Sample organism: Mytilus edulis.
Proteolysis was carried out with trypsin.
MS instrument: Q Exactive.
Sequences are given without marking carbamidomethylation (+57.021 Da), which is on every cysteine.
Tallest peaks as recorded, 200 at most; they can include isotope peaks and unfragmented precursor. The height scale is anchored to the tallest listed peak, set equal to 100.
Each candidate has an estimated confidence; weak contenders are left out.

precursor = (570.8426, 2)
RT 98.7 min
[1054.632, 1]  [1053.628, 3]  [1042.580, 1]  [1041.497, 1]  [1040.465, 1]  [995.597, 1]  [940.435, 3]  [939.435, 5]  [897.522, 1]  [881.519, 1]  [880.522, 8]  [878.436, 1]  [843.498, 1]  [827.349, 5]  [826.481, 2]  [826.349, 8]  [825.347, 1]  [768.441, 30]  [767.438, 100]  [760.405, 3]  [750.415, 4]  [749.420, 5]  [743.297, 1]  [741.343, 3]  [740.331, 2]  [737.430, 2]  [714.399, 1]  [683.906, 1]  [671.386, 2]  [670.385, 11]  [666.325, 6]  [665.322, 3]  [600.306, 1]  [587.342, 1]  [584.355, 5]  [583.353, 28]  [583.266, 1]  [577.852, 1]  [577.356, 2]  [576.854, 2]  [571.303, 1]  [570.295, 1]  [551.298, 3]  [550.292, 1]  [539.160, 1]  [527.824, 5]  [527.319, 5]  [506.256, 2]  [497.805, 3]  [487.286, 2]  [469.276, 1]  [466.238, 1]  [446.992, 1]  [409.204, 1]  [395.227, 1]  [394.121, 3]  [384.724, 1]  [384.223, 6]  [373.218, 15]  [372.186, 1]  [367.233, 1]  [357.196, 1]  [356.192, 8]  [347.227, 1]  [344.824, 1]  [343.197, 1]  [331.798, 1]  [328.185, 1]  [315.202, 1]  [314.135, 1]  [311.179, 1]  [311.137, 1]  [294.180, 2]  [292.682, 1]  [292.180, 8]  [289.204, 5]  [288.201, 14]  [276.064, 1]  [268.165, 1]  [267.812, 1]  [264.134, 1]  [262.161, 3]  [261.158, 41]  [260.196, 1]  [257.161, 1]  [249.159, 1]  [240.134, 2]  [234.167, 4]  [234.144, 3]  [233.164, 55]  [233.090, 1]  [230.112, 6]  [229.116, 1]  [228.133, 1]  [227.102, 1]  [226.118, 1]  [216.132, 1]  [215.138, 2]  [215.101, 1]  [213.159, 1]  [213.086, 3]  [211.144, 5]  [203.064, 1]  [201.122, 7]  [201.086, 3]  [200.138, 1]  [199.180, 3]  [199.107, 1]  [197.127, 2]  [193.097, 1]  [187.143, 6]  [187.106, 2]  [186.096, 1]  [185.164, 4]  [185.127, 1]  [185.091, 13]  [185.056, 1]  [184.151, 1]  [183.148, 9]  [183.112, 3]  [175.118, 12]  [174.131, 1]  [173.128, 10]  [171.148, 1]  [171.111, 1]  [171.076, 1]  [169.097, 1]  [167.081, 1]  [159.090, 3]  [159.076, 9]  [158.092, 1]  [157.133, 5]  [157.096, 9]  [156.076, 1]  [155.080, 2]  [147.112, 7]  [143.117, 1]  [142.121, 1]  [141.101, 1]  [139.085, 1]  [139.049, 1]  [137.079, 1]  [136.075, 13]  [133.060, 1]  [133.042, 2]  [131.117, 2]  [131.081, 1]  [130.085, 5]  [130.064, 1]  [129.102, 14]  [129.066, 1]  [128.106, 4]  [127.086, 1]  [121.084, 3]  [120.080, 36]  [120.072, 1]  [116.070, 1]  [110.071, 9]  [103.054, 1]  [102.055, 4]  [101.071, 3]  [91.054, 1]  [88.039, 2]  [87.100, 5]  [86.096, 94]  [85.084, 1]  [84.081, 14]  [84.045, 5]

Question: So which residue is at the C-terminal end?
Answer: Arginine, R.

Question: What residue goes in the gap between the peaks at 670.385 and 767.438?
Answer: gap=97.053; residue=proline (P); residue mass=97.053

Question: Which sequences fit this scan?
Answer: FLIPSPIPTR
Estimated confidence: confident

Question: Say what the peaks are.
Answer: 86.096 L/I immonium, 87.100 L/I immonium iso1, 120.080 F immonium, 121.084 F immonium iso1, 157.096 internal-PS-CO, 158.092 y1-NH3, 167.081 internal-PS-H2O, 171.111 internal-PT-CO, 175.118 y1, 183.148 internal-IP-CO, 184.151 internal-IP-CO iso1, 185.091 internal-PS, 186.096 internal-PS iso1, 199.107 internal-PT, 211.144 internal-IP, 233.164 a2, 234.167 a2 iso1, 261.158 b2, 262.161 b2 iso1, 292.180 y5²⁺, 292.682 y5²⁺ iso1, 356.192 y3-NH3, 357.196 y3-NH3 iso1, 373.218 y3, 384.223 y7²⁺, 384.724 y7²⁺ iso1, 395.227 internal-IPSP, 469.276 y4-NH3, 583.353 y5, 584.355 y5 iso1, 670.385 y6, 671.386 y6 iso1, 749.420 y7-H2O, 767.438 y7, 768.441 y7 iso1, 880.522 y8, 881.519 y8 iso1

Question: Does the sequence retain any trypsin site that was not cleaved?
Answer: None were missed.

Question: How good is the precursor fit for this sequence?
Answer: m/z (calc) = 570.8424; error = +0.3 ppm.

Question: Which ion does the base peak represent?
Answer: Assignment for m/z 767.438: y7, i.e. the last 7 residues (PSPIPTR), charge 1+.